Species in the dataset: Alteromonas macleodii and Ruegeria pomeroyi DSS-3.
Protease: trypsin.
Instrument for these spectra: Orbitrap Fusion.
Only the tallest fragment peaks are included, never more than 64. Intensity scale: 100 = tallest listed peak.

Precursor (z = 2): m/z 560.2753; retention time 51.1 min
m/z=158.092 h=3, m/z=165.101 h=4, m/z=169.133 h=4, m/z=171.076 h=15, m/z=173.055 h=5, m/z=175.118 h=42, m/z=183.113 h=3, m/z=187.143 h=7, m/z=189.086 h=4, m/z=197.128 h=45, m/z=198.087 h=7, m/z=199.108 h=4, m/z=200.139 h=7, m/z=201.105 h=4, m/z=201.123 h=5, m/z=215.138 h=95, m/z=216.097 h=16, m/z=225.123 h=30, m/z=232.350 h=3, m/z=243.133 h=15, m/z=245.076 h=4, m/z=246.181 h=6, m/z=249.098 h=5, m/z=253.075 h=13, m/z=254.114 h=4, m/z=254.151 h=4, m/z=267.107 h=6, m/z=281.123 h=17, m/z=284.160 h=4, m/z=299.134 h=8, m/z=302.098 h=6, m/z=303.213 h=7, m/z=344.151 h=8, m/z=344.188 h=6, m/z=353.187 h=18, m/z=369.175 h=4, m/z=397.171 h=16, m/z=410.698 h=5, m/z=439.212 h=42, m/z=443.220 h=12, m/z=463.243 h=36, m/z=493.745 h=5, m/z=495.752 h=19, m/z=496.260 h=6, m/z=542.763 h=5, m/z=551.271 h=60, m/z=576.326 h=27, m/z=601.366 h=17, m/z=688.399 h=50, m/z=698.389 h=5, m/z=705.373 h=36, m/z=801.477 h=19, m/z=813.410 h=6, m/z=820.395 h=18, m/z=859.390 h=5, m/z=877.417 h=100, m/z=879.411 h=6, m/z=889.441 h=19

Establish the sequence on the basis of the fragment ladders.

Precursor m/z 560.2753, charge 2+, neutral mass 1118.536 Da.

y series | from C-terminus | start H2O + H+ (19.018):
y1 175.118: +156.100 = R
y2 303.213: +128.095 = K
y3 463.243: +160.030 = C(+57.02)
y4 576.326: +113.083 = L/I
y5 705.373: +129.047 = E
y6 820.395: +115.022 = D
y7 877.417: +57.022 = G
From the final y ion to the whole peptide (MH+): 242.13 = tentatively E + L/I, or K + N, order unknown

Partial sequence: [242.13]GDELC[+57.0215]KR. Each L may be isoleucine.

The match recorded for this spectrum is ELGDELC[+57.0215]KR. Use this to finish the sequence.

The gap of 242.13 is EL, calculated 242.127.
The whole peptide comes to 1118.539 Da, against 1118.536 measured.

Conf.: 0.99
Ion assignments: 158.09 [y1-NH3+], 173.06 [int GD], 175.12 [y1+], 215.14 [a2+], 225.12 [b2-H2O+], 243.13 [b2+], 245.08 [int DE], 302.10 [int GDE], 303.21 [y2+], 353.19 [y5++], 397.17 [b4-H2O+], 410.70 [y6++], 439.21 [y7++], 463.24 [y3+], 495.75 [y8++], 551.27 [precursor-H2O++], 576.33 [y4+], 705.37 [y5+], 820.40 [y6+], 877.42 [y7+]